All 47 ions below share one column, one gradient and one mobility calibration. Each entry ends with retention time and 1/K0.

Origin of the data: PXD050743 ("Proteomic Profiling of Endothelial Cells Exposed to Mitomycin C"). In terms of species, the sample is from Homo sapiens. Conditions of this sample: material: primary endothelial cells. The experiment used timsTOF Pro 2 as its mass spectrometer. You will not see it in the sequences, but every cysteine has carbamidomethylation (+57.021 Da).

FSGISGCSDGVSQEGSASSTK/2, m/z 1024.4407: 16.1 min, 1/K0 1.175
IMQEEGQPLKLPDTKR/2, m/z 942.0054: 21.4 min, 1/K0 1.187
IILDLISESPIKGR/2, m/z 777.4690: 48.6 min, 1/K0 1.092
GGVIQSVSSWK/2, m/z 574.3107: 28.5 min, 1/K0 0.886
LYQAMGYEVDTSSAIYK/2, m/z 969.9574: 36.0 min, 1/K0 1.186
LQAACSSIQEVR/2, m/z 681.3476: 16.5 min, 1/K0 1.019
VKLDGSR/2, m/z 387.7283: 6.6 min, 1/K0 0.743
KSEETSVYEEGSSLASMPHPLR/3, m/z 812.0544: 31.7 min, 1/K0 1.049
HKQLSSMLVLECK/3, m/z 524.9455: 24.4 min, 1/K0 0.814
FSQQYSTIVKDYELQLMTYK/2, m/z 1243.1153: 53.2 min, 1/K0 1.347
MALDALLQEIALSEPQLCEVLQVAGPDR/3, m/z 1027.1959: 64.1 min, 1/K0 1.055
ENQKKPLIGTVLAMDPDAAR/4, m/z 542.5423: 37.7 min, 1/K0 0.810
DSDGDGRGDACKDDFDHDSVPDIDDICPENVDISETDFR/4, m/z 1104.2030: 46.8 min, 1/K0 0.962
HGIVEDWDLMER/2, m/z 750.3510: 39.0 min, 1/K0 1.029
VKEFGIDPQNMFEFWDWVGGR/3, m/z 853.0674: 62.6 min, 1/K0 0.950
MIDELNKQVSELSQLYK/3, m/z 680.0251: 48.0 min, 1/K0 0.872
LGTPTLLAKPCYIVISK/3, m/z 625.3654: 44.7 min, 1/K0 0.830
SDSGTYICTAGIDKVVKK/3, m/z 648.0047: 24.4 min, 1/K0 0.885
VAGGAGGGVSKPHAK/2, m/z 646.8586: 5.7 min, 1/K0 1.011
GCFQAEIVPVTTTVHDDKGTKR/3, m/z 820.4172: 25.4 min, 1/K0 0.959
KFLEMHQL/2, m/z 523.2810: 25.7 min, 1/K0 0.876
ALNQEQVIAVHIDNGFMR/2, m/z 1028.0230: 43.9 min, 1/K0 1.213
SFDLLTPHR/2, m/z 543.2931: 28.7 min, 1/K0 0.888
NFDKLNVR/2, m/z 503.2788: 14.7 min, 1/K0 0.861
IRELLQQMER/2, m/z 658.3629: 22.9 min, 1/K0 0.976
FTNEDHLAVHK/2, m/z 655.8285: 9.9 min, 1/K0 0.968
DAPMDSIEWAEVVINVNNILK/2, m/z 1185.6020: 63.9 min, 1/K0 1.295
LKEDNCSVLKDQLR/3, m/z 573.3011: 15.9 min, 1/K0 0.818
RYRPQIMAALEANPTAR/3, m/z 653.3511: 28.0 min, 1/K0 0.888
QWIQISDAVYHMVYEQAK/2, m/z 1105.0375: 55.8 min, 1/K0 1.312
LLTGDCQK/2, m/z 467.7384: 9.0 min, 1/K0 0.810
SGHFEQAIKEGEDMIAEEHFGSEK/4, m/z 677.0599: 42.3 min, 1/K0 0.901
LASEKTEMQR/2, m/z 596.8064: 7.0 min, 1/K0 0.945
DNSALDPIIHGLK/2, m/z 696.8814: 39.7 min, 1/K0 1.032
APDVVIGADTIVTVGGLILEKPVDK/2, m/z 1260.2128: 61.1 min, 1/K0 1.503
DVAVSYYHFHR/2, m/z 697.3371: 19.8 min, 1/K0 1.028
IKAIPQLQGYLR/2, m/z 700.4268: 35.4 min, 1/K0 1.035
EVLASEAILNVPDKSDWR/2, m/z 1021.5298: 43.6 min, 1/K0 1.284
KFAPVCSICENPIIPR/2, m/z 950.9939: 38.6 min, 1/K0 1.146
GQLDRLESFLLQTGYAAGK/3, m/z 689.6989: 56.5 min, 1/K0 0.952
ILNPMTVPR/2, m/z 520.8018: 29.7 min, 1/K0 0.846
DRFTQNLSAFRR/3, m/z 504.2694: 22.6 min, 1/K0 0.795
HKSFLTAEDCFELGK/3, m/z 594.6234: 30.6 min, 1/K0 0.869
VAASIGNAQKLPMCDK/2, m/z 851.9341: 21.0 min, 1/K0 1.162
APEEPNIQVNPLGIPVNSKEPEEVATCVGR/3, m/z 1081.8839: 47.5 min, 1/K0 1.081
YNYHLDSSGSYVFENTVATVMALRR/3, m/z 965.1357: 57.4 min, 1/K0 1.138
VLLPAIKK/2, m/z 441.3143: 22.0 min, 1/K0 0.812